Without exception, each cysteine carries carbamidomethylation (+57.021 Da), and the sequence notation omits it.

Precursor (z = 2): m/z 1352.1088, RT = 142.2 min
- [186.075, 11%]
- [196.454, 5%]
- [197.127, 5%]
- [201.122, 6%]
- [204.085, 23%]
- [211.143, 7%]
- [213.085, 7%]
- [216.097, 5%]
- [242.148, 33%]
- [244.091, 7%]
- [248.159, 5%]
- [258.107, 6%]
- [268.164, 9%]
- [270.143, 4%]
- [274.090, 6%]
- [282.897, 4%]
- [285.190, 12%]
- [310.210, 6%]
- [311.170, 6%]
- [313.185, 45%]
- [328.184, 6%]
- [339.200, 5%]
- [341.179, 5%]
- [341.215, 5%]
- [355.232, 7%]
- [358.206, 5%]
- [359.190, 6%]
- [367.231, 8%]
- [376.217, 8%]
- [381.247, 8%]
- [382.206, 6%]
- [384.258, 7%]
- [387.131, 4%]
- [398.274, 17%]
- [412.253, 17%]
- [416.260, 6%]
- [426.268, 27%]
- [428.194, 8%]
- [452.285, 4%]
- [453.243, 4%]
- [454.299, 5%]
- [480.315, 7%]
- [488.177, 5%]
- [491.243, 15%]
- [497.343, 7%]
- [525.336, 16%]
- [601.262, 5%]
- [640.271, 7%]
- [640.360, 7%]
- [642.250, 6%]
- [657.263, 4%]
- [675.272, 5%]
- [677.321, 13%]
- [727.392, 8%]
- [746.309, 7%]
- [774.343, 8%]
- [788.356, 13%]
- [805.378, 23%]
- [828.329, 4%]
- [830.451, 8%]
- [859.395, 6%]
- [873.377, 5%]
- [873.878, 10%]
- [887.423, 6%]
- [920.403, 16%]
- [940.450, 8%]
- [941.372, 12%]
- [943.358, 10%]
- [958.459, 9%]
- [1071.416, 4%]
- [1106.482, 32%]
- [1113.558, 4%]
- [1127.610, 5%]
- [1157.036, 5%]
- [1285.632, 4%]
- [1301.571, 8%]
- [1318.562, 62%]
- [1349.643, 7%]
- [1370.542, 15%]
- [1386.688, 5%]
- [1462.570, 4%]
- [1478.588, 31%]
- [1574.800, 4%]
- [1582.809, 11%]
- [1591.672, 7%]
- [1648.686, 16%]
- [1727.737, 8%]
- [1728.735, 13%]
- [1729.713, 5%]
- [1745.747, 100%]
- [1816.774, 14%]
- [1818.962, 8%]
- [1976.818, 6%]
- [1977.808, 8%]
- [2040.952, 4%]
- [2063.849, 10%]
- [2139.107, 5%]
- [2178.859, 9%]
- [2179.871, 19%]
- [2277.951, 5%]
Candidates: {"ALGALVDSCAPGLCPDWDQWDQTK": "99%"}
Precursor error: -2.8 ppm | Taxon: Sparus aurata
Ions assigned:
213.085	PD internal
216.097	DQ-CO internal
242.148	b3
244.091	DQ internal
248.159	y2
268.164	PGL internal
285.190	a4
313.185	b4
328.184	LVD internal
339.200	APGL internal
341.215	GALV internal
355.232	LGAL internal
358.206	y3-H2O
359.190	y3-NH3
376.217	y3
398.274	a5
426.268	b5
428.194	PGLC internal
491.243	y4
497.343	a6
525.336	b6
640.271	PGLCPD internal
640.360	b7
642.250	PDWDQ internal
677.321	y5
727.392	b8
788.356	y6-NH3
805.378	y6
828.329	PDWDQW internal
873.377	y14^2+
873.878	y14^2+ isotope
887.423	b9
920.403	y7
940.450	b10-H2O
958.459	b10
1106.482	y8
1318.562	y10
1478.588	y11
1591.672	y12
1648.686	y13
1727.737	y14-H2O
1728.735	y14-H2O isotope
1745.747	y14
1816.774	y15
1976.818	y16
1977.808	y16 isotope
2063.849	y17
2178.859	y18
2179.871	y18 isotope
2277.951	y19

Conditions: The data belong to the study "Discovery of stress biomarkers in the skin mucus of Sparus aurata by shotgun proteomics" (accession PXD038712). In terms of species, the sample is from Sparus aurata. The sample: material: skin mucus; treatment: hypoxia. The protein sample was treated with trypsin for digestion. Measured on Q Exactive.